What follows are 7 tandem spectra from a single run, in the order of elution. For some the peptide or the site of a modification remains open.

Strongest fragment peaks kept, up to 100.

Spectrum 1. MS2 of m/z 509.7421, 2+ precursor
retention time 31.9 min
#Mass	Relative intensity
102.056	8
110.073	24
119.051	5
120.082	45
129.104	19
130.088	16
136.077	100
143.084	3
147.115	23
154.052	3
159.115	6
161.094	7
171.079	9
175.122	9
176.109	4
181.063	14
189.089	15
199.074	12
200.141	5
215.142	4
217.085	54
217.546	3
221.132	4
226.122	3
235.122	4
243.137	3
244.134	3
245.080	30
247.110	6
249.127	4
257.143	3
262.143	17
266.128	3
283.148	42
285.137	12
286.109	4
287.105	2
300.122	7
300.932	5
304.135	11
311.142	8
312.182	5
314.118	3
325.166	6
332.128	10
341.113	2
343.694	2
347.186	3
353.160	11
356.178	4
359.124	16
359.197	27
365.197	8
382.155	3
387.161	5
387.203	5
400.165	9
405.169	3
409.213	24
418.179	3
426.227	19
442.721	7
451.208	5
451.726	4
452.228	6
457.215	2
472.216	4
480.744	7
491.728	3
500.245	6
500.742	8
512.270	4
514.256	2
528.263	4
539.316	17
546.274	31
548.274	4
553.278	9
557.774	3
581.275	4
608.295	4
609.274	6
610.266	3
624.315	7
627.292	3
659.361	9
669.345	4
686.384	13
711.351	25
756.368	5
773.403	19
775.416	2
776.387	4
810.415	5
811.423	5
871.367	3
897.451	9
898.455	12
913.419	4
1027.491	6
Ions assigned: 217.085 -> a2+, 120.082 -> imm F, 546.274 -> y4+, 245.080 -> b2+, 409.213 -> y3+, 110.073 -> imm H, 147.115 -> y1+, 129.104 -> y1-H2O+, 773.403 -> y6+, 262.143 -> y2+, 359.124 -> b3+, 130.088 -> y1-NH3+, 400.165 -> internal-HFD, 659.361 -> y5+, 102.056 -> imm E, 365.197 -> internal-NIH, 442.721 -> y7-H2O++, 452.228 -> y7++ M+1, 609.274 -> b5+, 387.203 -> y6++, 528.263 -> y4-H2O+, 512.270 -> internal-NIHF, 451.726 -> y7++, 581.275 -> a5+, 244.134 -> y2-H2O+, 871.367 -> b7+, 341.113 -> b3-H2O+
Proposed sequence: DENIHFDK at M+1 - very high
PTMs: none; Bond coverage: 7 of 7; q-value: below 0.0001

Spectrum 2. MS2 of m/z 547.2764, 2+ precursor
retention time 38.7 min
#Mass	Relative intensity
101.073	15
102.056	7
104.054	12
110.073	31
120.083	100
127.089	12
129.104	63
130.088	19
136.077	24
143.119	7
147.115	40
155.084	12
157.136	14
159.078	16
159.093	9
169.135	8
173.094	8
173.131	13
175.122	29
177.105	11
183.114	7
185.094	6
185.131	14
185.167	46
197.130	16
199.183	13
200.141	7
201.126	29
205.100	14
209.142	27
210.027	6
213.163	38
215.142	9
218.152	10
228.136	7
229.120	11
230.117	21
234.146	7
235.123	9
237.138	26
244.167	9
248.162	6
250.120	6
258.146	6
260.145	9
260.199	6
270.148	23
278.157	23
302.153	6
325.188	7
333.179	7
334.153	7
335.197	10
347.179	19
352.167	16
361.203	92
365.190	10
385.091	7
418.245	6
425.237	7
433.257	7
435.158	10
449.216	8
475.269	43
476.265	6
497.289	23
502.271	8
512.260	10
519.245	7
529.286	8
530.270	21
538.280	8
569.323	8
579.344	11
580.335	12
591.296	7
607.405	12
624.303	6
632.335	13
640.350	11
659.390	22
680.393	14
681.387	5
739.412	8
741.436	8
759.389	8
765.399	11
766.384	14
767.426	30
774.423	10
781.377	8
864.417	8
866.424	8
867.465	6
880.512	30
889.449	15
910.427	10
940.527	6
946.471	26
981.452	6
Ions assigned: 120.083 -> imm F, 475.269 -> y5+, 175.122 -> y1+, 946.471 -> y10+, 659.390 -> y7+, 889.449 -> y9+, 205.100 -> b2+, 177.105 -> a2+, 435.158 -> b4+, 774.423 -> y8+, 529.286 -> y6-NH3+, 418.245 -> y4+
Proposed sequence: FGN(deam)DLAGGVSR - high
PTMs: deamidation on N3; Bond coverage: 7 of 10; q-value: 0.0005; From protein: Cell shape-determining protein MreC (mreC, A0AB35FYH9)

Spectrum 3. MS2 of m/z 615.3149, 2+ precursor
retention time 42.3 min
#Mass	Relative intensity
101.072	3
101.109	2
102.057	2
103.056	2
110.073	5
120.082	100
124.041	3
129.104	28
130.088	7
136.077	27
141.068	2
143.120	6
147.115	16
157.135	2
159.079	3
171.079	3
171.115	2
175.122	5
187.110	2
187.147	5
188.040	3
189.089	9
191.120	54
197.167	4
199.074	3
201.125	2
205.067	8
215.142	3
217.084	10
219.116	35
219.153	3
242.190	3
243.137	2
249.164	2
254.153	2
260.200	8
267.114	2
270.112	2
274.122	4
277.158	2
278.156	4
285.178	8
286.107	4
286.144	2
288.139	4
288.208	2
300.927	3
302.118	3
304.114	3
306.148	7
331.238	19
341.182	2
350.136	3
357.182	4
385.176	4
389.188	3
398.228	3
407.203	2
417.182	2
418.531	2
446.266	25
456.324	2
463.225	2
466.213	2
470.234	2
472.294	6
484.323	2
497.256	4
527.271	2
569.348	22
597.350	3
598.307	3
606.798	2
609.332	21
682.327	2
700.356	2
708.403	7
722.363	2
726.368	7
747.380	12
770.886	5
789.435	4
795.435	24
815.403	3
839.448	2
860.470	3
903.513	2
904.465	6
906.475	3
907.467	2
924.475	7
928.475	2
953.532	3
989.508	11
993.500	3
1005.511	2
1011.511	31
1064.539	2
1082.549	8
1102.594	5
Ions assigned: 120.082 -> imm F, 191.120 -> a2+, 219.116 -> b2+, 1011.511 -> y9+, 129.104 -> y1-H2O+, 136.077 -> imm Y, 446.266 -> y4+, 795.435 -> y7+, 609.332 -> y5+, 331.238 -> y3+, 147.115 -> y1+, 217.084 -> internal-SE, 189.089 -> internal-SE-CO, 260.200 -> y2+, 1082.549 -> y10+, 924.475 -> y8+, 708.403 -> y6+, 130.088 -> y1-NH3+, 306.148 -> b3+, 278.156 -> a3+, 288.139 -> b3-H2O+, 497.256 -> y9-H2O++, 159.079 -> internal-AS, 993.500 -> y9-H2O+, 242.190 -> y2-H2O+, 906.475 -> y8-H2O+, 199.074 -> internal-SE-H2O, 417.182 -> b4-H2O+, 606.798 -> prec-NH3++, 463.225 -> internal-YN(deam)AI, 187.110 -> internal-SV, 102.057 -> imm E, 141.068 -> internal-AS-H2O, 1064.539 -> y10-H2O+, 101.109 -> imm K
Proposed sequence: FASESVYN(deam)AIK - very high
PTMs: deamidation on N8; Bond coverage: 10 of 10; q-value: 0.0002; From protein: Aldehyde-alcohol dehydrogenase (adhE, A0AB35G039)

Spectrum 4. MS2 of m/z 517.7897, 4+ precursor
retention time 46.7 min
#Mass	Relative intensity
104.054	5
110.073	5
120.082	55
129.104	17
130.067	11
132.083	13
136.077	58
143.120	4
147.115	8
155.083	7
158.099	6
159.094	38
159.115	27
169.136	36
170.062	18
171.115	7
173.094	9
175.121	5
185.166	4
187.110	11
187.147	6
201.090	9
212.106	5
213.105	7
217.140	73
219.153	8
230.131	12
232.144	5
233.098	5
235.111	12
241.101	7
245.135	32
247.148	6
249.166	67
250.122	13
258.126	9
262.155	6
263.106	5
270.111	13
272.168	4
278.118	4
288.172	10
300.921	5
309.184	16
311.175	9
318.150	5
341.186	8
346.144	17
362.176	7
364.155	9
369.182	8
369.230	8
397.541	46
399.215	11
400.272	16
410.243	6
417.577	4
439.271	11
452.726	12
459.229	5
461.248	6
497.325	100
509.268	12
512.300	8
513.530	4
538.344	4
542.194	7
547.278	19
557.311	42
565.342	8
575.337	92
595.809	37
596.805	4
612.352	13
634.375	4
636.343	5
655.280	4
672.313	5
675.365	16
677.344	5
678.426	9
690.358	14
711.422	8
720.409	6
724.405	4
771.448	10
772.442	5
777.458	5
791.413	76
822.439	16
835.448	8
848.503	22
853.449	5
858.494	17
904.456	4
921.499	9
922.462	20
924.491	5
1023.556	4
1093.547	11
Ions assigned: 497.325 -> y4+, 249.166 -> y4++, 120.082 -> imm F, 557.311 -> internal-PNVVF, 159.094 -> imm W, 547.278 -> b10-NH3++, 129.104 -> y1-H2O+, 858.494 -> y7+, 400.272 -> y3+, 612.352 -> y5+, 230.131 -> a2+, 1093.547 -> b10-NH3+, 439.271 -> internal-KPNV, 311.175 -> internal-PNV, 258.126 -> b2+, 147.115 -> y1+, 711.422 -> y6+, 362.176 -> internal-FVD, 461.248 -> internal-VFVD, 410.243 -> internal-PNVV, 672.313 -> b6+, 459.229 -> internal-FVDP, 596.805 -> b11-NH3++, 634.375 -> y11++
Proposed sequence: WAEDGLKPNVVFVDPPRK at M+1 - high
PTMs: none; Bond coverage: 9 of 17; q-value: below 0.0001

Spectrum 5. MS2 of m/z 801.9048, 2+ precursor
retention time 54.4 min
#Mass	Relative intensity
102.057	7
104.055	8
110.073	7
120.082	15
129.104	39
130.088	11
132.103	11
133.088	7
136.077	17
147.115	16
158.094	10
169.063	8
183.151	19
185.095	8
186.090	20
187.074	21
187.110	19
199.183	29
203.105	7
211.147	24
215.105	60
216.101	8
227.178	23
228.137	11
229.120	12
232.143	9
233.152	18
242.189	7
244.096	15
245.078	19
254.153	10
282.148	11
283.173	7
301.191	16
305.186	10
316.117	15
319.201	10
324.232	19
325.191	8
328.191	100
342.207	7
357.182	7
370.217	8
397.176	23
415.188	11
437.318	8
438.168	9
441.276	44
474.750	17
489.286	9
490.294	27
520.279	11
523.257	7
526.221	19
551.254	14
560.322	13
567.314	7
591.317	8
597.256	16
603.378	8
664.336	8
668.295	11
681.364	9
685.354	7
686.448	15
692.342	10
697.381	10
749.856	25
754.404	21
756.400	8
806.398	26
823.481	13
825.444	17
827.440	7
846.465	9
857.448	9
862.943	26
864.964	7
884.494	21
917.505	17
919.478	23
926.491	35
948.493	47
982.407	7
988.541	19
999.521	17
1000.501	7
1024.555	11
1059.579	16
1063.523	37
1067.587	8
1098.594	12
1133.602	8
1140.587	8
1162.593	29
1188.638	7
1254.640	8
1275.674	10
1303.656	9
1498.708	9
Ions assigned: 490.294 -> y4+, 397.176 -> b4-H2O+, 187.074 -> b2+, 526.221 -> b5-H2O+, 988.541 -> y9+, 233.152 -> y2+, 917.505 -> y8+, 597.256 -> b6-H2O+, 1059.579 -> y10+, 415.188 -> b4+, 668.295 -> b7-H2O+, 282.148 -> b3-H2O+, 132.103 -> y1+, 1303.656 -> y12+, 846.465 -> y7+, 603.378 -> y5+, 169.063 -> b2-H2O+, 102.057 -> a1+
Proposed sequence: EGLDEAAANELKETL - very high
PTMs: none; Bond coverage: 11 of 14; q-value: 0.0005

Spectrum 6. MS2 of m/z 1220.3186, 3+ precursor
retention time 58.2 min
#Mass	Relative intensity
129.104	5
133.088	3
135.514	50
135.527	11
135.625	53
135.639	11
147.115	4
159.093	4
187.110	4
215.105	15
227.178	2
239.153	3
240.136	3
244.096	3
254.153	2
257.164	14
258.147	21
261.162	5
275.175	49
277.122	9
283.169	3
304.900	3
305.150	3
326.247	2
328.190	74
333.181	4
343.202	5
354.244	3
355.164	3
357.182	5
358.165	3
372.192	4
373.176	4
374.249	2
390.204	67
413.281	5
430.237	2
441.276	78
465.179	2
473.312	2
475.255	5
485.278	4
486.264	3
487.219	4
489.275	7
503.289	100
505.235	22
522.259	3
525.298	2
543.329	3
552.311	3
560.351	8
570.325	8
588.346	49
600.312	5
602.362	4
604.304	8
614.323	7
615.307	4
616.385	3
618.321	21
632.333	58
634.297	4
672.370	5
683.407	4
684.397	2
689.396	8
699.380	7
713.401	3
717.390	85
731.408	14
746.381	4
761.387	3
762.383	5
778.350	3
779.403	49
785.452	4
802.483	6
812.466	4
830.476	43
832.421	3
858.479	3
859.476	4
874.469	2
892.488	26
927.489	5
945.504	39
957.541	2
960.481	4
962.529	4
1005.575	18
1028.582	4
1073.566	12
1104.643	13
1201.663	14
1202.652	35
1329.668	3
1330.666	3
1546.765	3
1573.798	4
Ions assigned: 489.275 -> y5+, 129.104 -> y1-H2O+, 927.489 -> b19-H2O++, 343.202 -> b4+, 147.115 -> y1+, 333.181 -> y3+, 1028.582 -> y10+, 602.362 -> y6+, 859.476 -> y8+ M+1, 1573.798 -> y17+, 858.479 -> y8+, 713.401 -> y7-NH3+, 957.541 -> y9+, 254.153 -> b3-H2O+
Proposed sequence: GTLAIGEELVKVTEN(deam)GGTTIVGGGDSTAAVQQLGVADK at M+2 - low

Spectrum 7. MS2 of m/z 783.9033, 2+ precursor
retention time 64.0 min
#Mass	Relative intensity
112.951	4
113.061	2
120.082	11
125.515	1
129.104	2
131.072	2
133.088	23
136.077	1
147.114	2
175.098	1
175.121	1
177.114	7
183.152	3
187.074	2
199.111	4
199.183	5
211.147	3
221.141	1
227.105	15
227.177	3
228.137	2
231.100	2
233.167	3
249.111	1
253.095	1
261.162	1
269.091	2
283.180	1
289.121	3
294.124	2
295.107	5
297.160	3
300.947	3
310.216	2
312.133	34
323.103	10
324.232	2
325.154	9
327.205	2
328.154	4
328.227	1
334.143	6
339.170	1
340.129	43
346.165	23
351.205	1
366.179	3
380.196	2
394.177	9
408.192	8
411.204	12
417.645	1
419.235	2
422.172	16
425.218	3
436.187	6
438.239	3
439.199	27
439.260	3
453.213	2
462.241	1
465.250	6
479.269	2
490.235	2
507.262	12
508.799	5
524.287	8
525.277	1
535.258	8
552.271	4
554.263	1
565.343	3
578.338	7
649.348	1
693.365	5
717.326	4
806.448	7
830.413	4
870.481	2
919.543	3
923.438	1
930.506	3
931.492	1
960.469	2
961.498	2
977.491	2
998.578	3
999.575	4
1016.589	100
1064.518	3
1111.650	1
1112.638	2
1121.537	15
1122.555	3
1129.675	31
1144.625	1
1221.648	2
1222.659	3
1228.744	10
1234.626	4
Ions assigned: 346.165 -> y3+, 120.082 -> imm F, 328.154 -> y3-H2O+, 1122.555 -> y10+, 960.469 -> b10+, 231.100 -> y2-H2O+, 249.111 -> y2+
Proposed sequence: AVMAATLGNMFIPET at M+1 - very low

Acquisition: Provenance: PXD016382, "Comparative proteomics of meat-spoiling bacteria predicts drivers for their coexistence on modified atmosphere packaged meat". The protease used was trypsin. Spectra were acquired by HCD fragmentation; the instrument was Q Exactive HF-X.